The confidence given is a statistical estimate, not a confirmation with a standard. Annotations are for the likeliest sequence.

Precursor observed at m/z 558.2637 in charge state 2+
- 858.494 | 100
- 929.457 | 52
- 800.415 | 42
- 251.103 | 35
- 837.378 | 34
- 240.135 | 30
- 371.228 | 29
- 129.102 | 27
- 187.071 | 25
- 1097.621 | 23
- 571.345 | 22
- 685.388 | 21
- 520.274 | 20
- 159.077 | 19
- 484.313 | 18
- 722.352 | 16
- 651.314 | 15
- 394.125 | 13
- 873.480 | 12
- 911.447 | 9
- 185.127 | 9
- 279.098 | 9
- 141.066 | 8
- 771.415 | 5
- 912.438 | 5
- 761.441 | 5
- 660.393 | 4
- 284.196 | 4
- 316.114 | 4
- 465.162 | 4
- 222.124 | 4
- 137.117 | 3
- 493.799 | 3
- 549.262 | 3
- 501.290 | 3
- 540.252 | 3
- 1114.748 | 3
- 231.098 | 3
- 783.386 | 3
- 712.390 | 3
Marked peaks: y8 = 929.457, y7 = 800.415, y3 = 371.228, b2 = 187.071, y5 = 571.345, y6 = 685.388, a2 = 159.077, y4 = 484.313, y8-18 = 911.447, y1 = 185.127, y8-17 = 912.438, y2 = 284.196, b3 = 316.114, precursor-18^2 = 549.262, y7-17 = 783.386
Peptide candidates:
* GEEDNSLSVR[Label:13C(6)15N(4)] 0.99
Formula: C37[13C]6H72N10[15N]4O20
Theoretical neutral mass: 1114.5130 Da
Protein: CD82 antigen (CD82, P27701)
Residues: 180-189
Taxon: Homo sapiens
Residues the ladder does not order: G1-E2

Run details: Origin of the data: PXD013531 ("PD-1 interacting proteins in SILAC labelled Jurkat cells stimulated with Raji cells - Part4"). Sample species: Homo sapiens. The sample: strain: Jurkat T cells with heavy-labelled Raji B cells; material: PD-1-OST affinity-purified complexes from cell lysate; extract: Strep-Tactin affinity purification. Proteolysis: trypsin. Mass spectrometer: Orbitrap Fusion Lumos. These are deconvoluted peaks, so an ion of higher charge, the precursor included, can appear at its 1+ m/z.